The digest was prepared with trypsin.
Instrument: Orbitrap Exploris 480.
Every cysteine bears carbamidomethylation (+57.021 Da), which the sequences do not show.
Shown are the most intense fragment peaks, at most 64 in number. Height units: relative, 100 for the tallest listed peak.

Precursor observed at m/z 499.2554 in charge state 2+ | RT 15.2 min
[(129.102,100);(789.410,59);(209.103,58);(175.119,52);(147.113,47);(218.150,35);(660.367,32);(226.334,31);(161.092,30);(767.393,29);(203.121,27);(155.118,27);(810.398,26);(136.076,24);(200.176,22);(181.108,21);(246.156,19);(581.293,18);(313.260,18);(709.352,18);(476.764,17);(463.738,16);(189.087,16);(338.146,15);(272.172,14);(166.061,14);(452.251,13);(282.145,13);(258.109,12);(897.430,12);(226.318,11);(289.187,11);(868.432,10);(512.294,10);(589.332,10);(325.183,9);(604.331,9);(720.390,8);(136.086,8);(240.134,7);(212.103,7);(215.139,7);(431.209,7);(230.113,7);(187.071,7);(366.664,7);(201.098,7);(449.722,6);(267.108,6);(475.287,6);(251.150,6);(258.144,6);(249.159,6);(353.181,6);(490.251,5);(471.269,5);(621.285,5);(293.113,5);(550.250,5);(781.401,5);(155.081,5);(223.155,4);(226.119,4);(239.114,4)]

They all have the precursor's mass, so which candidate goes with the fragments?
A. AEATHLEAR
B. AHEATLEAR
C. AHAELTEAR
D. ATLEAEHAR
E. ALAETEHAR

B: AHEATLEAR. Compare the matched b and y ions: 3 for A, 8 for B, 6 for C, 3 for D and 3 for E.

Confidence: secure, 99%
Marked peaks:
- 789.410: y7+
- 209.103: b2+
- 175.119: y1+
- 660.367: y6+
- 181.108: a2+
- 246.156: y2+
- 463.738: y8++
- 338.146: b3+
- 589.332: y5+
- 490.251: precursor-H2O++
Likely co-fragmented peptide: TSTQEYAAK (2+), giving y1+ 147.113, b2+ 189.087, y2+ 218.150, y3+ 289.187, y4+ 452.251, y5+ 581.293, y6+ 709.352, y7+ 810.398, y8+ 897.430